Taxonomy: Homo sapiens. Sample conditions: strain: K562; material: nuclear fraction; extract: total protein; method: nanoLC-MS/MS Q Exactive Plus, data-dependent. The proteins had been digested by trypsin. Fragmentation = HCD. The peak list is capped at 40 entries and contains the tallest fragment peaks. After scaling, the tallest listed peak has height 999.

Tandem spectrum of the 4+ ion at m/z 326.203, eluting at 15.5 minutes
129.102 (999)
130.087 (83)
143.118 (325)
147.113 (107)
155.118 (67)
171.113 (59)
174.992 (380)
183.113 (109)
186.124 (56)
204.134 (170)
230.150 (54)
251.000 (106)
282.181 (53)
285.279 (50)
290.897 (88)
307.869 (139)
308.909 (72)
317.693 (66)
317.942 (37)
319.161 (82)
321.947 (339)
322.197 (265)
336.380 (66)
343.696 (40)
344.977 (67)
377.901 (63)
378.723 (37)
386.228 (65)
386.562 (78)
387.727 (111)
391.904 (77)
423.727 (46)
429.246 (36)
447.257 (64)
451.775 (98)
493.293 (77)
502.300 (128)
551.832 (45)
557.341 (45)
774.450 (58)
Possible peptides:
* KAVTKAQKKDGK - 0.99
Mods: none | Calculated mass: 1300.7827 Da | Explained intensity: 63% | Bonds covered: 9 of 11
Peak identities:
129.102,y1-H2O
130.087,y1-NH3
147.113,y1
183.113,b2-NH3
186.124,y2-H2O
204.134,y2
282.181,b3-NH3
319.161,y3
321.947,p-NH3 4+
322.197,p-NH3 4+ iso1
343.696,y6-NH3 2+
378.723,y7-H2O 2+
387.727,y7 2+
391.904,y11 3+
429.246,y4-H2O
447.257,y4
451.775,y8 2+
493.293,y9-H2O 2+
502.300,y9 2+
551.832,y10 2+
557.341,y5-H2O
774.450,y7